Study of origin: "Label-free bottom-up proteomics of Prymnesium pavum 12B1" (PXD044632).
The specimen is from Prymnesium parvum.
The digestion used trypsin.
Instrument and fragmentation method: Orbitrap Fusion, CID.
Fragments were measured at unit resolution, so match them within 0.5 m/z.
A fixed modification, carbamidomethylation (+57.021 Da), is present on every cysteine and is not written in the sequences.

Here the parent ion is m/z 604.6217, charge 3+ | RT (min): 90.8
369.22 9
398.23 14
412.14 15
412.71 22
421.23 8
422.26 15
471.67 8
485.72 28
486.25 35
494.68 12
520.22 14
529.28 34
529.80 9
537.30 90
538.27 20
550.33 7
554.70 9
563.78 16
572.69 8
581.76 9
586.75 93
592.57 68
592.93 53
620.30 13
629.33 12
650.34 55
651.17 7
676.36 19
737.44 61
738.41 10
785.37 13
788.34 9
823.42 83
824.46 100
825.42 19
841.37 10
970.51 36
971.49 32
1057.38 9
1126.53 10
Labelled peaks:
y3: 422.26
y4: 537.30
y5: 650.34
y6: 737.44
y6++: 369.22
y7: 824.46
y13++: 785.37
b7: 841.37
b7++: 421.23
b8++: 494.68
b10++: 581.76
y4-NH3: 520.22
b6-H2O: 676.36
b7-H2O: 823.42
b8-H2O: 970.51
b8-H2O++: 485.72
b9-H2O++: 529.28
b11-H2O++: 629.33
b4 or y8++: 486.25
y5 isotope: 651.17
y6 isotope: 738.41
y7 isotope: 825.42
Best hit: ELENHAFFSSLDFQK - 99%
Modified residues: none
Calculated mass: 1810.8526 Da
Matched intensity: 62%
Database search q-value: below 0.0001
Protein: Non-specific serine/threonine protein kinase (AB1Y20_003527, A0AB34J709)
Taxon: Prymnesium parvum
Neutral mass: 1810.843 Da